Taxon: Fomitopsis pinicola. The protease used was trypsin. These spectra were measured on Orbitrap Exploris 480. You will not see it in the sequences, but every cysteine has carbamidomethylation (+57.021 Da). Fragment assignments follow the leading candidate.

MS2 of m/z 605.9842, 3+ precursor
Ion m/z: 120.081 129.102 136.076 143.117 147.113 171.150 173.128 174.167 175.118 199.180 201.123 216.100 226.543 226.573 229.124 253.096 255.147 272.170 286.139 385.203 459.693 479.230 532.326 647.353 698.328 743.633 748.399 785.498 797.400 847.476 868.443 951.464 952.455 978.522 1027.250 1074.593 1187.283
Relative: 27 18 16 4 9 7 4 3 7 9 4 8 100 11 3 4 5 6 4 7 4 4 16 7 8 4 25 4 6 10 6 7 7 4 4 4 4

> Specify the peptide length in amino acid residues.
Length: 16 residues.

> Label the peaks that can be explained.
y1+ +R 175.118, y2+ +P 272.170, y4+ +FL 532.326, y5+ +D 647.353, y6+ +T 748.399, y7+ +V 847.476, b6+ 698.328, b7+ +V 797.400, b8+ +A 868.443, y2-NH3+ 255.147, b9-H2O+ 951.464, b9-NH3+ 952.455, Imm-F 120.081

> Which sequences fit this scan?
FLHDQGVATVTDFLPR
How sure: very high